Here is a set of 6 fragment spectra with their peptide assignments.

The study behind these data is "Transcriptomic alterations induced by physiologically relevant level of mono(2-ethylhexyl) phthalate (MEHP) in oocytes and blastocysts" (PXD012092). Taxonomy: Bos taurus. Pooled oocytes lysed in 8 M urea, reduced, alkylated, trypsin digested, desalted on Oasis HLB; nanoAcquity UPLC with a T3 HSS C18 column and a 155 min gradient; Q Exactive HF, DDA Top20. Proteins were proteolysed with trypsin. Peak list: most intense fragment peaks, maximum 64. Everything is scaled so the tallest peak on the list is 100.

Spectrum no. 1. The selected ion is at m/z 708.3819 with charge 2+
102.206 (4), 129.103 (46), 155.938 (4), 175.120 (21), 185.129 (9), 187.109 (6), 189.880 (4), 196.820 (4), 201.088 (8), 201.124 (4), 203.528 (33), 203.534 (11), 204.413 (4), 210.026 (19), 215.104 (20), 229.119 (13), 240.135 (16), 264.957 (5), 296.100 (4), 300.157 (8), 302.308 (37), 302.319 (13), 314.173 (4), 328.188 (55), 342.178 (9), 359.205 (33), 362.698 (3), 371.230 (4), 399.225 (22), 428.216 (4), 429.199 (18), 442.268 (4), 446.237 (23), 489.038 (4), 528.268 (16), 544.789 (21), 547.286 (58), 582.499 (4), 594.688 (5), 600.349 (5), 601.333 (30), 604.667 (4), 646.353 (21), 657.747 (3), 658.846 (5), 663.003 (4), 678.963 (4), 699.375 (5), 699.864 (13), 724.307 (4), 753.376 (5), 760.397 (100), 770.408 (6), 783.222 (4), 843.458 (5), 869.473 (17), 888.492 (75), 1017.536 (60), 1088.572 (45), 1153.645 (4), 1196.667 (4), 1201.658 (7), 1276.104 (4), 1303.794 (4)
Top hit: VDLAEKNVTSPSR
Est. probability: 99%
Elemental formula: C59H102N18O22
Precursor mass error: +5.4 ppm
Matched intensity: 73%
Source protein: Dynamin-like GTPase OPA1, mitochondrial (OPA1, A0A3Q1LJL3)
Order taken from the database: P11-S12
Peaks accounted for: 175.12 [y1]; 185.13 [internal LA]; 187.11 [a2]; 201.09 [internal AE]; 201.12 [internal VT]; 215.10 [b2]; 229.12 [internal DL]; 300.16 [internal DLA]; 314.17 [internal LAE]; 328.19 [b3]; 342.18 [y3-NH3]; 359.21 [y3]; 371.23 [a4]; 399.23 [b4]; 429.20 [internal DLAE]; 442.27 [internal LAEK]; 446.24 [y4]; 528.27 [b5]; 544.79 [y10 2+]; 547.29 [y5]; 601.33 [y11 2+]; 646.35 [y6]; 658.85 [y12 2+]; 699.38 [precursor-H2O 2+]; 699.86 [precursor-NH3 2+]; 753.38 [b7-NH3]; 760.40 [y7]; 770.41 [b7]; 869.47 [b8]; 888.49 [y8]; 1017.54 [y9]; 1088.57 [y10]; 1201.66 [y11]

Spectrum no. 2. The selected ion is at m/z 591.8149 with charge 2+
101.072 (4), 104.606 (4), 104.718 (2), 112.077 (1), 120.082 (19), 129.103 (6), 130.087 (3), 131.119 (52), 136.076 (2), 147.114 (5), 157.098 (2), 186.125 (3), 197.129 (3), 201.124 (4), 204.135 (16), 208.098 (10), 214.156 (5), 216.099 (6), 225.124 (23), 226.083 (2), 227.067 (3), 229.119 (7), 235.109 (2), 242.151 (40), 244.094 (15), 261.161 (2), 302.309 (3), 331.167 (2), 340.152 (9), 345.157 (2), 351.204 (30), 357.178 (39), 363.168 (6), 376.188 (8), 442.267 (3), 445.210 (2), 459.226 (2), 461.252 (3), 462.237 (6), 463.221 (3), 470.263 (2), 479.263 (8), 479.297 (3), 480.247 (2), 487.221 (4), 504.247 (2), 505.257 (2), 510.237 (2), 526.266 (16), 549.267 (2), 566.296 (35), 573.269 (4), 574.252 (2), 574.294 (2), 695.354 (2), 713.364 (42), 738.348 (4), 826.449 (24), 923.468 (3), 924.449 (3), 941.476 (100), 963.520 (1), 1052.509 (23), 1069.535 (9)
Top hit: LQDLFSQFGK
Est. probability: 99%
Elemental formula: C55H83N13O16
Precursor mass error: +6.1 ppm
Matched intensity: 83%
Source protein: Polyadenylate-binding protein (PABPC1L, E1BNB4)
Order taken from the database: none
Peaks accounted for: 101.07 [imm Q]; 120.08 [imm F]; 129.10 [y1-H2O]; 130.09 [y1-NH3]; 147.11 [y1]; 186.13 [y2-H2O]; 201.12 [internal DL-CO]; 204.14 [y2]; 214.16 [a2]; 216.10 [internal SQ]; 225.12 [b2-NH3]; 229.12 [internal DL]; 235.11 [internal FS]; 242.15 [b2]; 244.09 [internal QD]; 261.16 [internal LF]; 340.15 [b3-NH3]; 345.16 [internal FSQ-H2O]; 351.20 [y3]; 357.18 [b3]; 363.17 [internal FSQ]; 376.19 [internal DLF]; 442.27 [a4]; 461.25 [y4-H2O]; 462.24 [y4-NH3]; 463.22 [internal DLFS]; 470.26 [b4]; 479.26 [y4]; 504.25 [internal QDLF]; 510.24 [internal FSQF]; 526.27 [y9-H2O 2+]; 549.27 [y5-NH3]; 566.30 [y5]; 695.35 [y6-H2O]; 713.36 [y6]; 826.45 [y7]; 923.47 [y8-H2O]; 924.45 [y8-NH3]; 941.48 [y8]; 1052.51 [y9-NH3]; 1069.54 [y9]

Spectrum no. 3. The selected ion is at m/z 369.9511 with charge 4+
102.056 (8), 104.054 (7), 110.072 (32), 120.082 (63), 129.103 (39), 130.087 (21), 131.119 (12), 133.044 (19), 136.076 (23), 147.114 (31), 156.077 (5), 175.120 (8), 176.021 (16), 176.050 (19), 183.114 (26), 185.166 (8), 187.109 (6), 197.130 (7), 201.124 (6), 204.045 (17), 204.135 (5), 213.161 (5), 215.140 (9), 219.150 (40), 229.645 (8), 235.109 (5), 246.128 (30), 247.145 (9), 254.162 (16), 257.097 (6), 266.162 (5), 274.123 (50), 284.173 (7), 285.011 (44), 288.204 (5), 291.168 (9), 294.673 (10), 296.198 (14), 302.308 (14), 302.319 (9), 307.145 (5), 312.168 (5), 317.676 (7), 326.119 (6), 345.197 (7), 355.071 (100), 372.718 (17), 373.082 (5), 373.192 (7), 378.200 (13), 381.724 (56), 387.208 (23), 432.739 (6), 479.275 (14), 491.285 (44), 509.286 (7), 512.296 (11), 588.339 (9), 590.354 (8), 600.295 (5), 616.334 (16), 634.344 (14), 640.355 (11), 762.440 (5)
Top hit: IC[+57.0215]LVNDPRPQHK
Est. probability: 99%
Elemental formula: C63H105N21O18S
Precursor mass error: +5.8 ppm
Matched intensity: 34%
Source protein: Bleomycin hydrolase (BLMH, A0AAA9S1Z8)
Order taken from the database: I1-C2, V4-D6, P7-R8, P9-Q10
Peaks accounted for: 110.07 [imm H]; 129.10 [y1-H2O]; 130.09 [y1-NH3]; 133.04 [imm C(cam)]; 147.11 [y1]; 246.13 [a2]; 266.16 [y2-H2O]; 274.12 [b2]; 284.17 [y2]; 373.19 [internal C[+57.0215]LV]; 381.72 [y6 2+]; 387.21 [b3]; 479.28 [internal PRPQ]; 509.29 [y4]; 616.33 [internal PRPQH]; 762.44 [y6]

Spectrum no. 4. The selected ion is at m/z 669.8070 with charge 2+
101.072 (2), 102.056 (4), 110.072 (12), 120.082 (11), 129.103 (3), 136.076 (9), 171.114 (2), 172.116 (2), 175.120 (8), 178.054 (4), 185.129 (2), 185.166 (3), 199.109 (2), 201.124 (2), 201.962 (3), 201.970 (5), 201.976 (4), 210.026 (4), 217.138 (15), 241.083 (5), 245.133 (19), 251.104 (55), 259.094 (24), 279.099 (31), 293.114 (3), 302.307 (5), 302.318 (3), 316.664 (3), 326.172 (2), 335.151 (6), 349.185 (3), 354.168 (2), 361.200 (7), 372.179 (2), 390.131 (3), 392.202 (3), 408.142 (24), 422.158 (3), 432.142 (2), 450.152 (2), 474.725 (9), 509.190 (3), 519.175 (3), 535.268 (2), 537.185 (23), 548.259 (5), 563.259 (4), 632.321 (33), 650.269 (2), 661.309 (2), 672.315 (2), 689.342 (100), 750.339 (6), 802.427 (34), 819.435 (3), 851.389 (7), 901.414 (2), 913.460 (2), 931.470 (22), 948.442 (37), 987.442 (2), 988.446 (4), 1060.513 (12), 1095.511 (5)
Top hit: DYEEIGPSIC[+57.0215]R
Est. probability: 99%
Elemental formula: C56H87N15O21S
Precursor mass error: +5.4 ppm
Matched intensity: 67%
Source protein: Actin-related protein 3 (ACTR3, P61157)
Order taken from the database: D1-Y2, S8-I9
Peaks accounted for: 102.06 [imm E]; 136.08 [imm Y]; 171.11 [internal IG]; 175.12 [y1]; 201.12 [internal SI]; 241.08 [internal EE-H2O]; 251.10 [a2]; 259.09 [internal EE]; 279.10 [b2]; 293.11 [internal YE]; 316.66 [y5 2+]; 335.15 [y2]; 354.17 [internal EEI-H2O]; 372.18 [internal EEI]; 390.13 [b3-H2O]; 408.14 [b3]; 422.16 [internal YEE]; 509.19 [a4]; 519.18 [b4-H2O]; 535.27 [y4]; 537.19 [b4]; 632.32 [y5]; 650.27 [b5]; 672.32 [y6-NH3]; 689.34 [y6]; 802.43 [y7]; 913.46 [y8-H2O]; 931.47 [y8]; 1060.51 [y9]

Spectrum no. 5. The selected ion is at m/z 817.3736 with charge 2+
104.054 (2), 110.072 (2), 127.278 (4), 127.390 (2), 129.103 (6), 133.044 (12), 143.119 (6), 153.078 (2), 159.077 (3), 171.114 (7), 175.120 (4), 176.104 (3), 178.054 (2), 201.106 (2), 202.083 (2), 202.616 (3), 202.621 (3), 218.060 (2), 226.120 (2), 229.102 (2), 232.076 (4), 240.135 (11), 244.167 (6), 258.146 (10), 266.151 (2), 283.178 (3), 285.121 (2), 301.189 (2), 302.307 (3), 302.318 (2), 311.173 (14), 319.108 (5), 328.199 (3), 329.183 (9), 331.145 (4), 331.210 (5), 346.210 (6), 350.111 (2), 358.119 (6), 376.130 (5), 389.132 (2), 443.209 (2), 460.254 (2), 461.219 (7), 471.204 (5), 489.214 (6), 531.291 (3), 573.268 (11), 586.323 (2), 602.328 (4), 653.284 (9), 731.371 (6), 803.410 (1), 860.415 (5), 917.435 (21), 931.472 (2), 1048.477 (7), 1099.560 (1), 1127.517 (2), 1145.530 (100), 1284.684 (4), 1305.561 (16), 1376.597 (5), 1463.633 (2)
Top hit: GLSAC[+57.0215]PMGEEAAEGVR
Est. probability: 99%
Elemental formula: C65H108N20O25S2
Precursor mass error: +5.5 ppm
Matched intensity: 78%
Order taken from the database: G1-L2, G14-V15
Peaks accounted for: 104.05 [imm M]; 133.04 [imm C(cam)]; 143.12 [a2]; 159.08 [internal SA]; 171.11 [b2]; 175.12 [y1]; 201.11 [internal PM-CO]; 229.10 [internal PM]; 232.08 [internal AC[+57.0215]]; 240.14 [b3-H2O]; 258.15 [b3]; 301.19 [a4]; 311.17 [b4-H2O]; 319.11 [internal SAC[+57.0215]]; 329.18 [b4]; 331.21 [y3]; 389.13 [internal C[+57.0215]PM]; 460.25 [y4]; 461.22 [a5]; 471.20 [b5-H2O]; 489.21 [b5]; 531.29 [y5]; 573.27 [y11 2+]; 602.33 [y6]; 653.28 [y12 2+]; 731.37 [y7]; 860.42 [y8]; 917.44 [y9]; 1048.48 [y10]; 1127.52 [y11-H2O]; 1145.53 [y11]; 1305.56 [y12]; 1376.60 [y13]; 1463.63 [y14]

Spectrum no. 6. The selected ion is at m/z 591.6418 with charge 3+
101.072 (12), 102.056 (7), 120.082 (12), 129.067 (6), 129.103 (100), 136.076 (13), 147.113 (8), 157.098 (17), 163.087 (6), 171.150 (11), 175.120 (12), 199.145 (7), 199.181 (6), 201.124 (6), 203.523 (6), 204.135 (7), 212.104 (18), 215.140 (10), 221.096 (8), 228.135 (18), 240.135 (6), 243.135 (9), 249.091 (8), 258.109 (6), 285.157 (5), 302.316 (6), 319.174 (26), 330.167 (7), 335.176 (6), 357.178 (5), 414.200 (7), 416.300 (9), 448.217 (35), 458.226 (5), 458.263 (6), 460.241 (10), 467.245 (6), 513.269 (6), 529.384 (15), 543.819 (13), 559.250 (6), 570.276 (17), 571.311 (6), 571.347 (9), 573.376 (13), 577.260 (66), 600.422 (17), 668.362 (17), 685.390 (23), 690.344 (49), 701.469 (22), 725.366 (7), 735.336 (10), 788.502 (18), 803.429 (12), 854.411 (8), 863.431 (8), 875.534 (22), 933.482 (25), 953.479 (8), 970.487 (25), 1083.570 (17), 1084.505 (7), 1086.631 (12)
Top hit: GVQEVKEEALLEEGSR
Est. probability: 99%
Elemental formula: C74H125N21O29
Precursor mass error: +4.7 ppm
Matched intensity: 50%
Source protein: phosphatidylinositol-3,5-bisphosphate 3-phosphatase (MTMR3, A0A3Q1MNY6)
Order taken from the database: G1-V2, K6-A9, G14-S15
Peaks accounted for: 101.07 [imm Q]; 102.06 [imm E]; 129.10 [a2]; 157.10 [b2]; 175.12 [y1]; 215.14 [internal LE-CO]; 228.14 [internal VQ]; 243.14 [internal LE]; 258.11 [internal QE]; 285.16 [b3]; 319.17 [y3]; 357.18 [internal VQE]; 414.20 [b4]; 448.22 [y4]; 458.23 [internal KEEA]; 513.27 [b5]; 559.25 [y5-H2O]; 577.26 [y5]; 690.34 [y6]; 803.43 [y7]; 970.49 [b9]; 1083.57 [b10]